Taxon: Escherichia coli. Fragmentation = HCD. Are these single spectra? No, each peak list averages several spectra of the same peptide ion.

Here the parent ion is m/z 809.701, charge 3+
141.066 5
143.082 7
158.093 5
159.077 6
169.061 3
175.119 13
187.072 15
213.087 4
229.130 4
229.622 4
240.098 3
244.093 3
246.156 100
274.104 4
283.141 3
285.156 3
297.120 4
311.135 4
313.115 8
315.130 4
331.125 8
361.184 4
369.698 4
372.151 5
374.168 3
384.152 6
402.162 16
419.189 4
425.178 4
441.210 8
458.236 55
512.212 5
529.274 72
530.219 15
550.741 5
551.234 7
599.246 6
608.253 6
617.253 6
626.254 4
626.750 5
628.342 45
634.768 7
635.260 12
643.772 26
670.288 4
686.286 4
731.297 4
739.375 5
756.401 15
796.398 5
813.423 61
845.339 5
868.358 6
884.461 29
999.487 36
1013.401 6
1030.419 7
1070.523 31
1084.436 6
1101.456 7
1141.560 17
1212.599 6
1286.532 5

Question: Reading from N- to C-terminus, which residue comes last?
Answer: Residue: arginine (R).

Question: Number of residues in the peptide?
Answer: Number of residues: 26.

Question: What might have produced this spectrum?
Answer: ADSGAQSNNGQANAAADAGQVAPDAR 99%

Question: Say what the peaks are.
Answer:
ion	m/z
y1 +R	175.12
y2 +A	246.16
y3 +D	361.18
y4 +P	458.24
y4(2+)	229.62
y5 +A	529.27
y6 +V	628.34
y7 +Q	756.40
y8 +G	813.42
y9 +A	884.46
y10 +D	999.49
y11 +A	1070.52
y12 +A	1141.56
y13 +A	1212.60
b2 +AD	187.07
b3 +S	274.10
b4 +G	331.13
b5 +A	402.16
b6 +Q	530.22
b7 +S	617.25
b8 +N	731.30
b9 +N	845.34
b11 +GQ	1030.42
b12 +A	1101.46
b14 +NA	1286.53
y1-NH3	158.09
y2-NH3	229.13
y4-NH3	441.21
y7-NH3	739.38
y7-H2O(2+)	369.70
y8-NH3	796.40
b2-H2O	169.06
b4-H2O	313.12
b5-H2O	384.15
b6-H2O	512.21
b7-H2O	599.25
b11-NH3	1013.40
b12-NH3	1084.44
a2	159.08
a5	374.17
int AA	143.08
int PD	213.09
int DAG	244.09
int GQV	285.16
int ADAG	315.13
int DAGQ	372.15

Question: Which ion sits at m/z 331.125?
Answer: The peak at m/z 331.125 belongs to b4, i.e. the first 4 residues (ADSG), charge 1+.

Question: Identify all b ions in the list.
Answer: b2, b3, b4, b5, b6, b7, b8, b9, b11, b12 and b14.

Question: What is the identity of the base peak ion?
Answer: The ion at m/z 246.156 is y2, corresponding to the last 2 residues (AR), charge 1+.

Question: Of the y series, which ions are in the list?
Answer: y1, y2, y3, y4, y5, y6, y7, y8, y9, y10, y11, y12 and y13.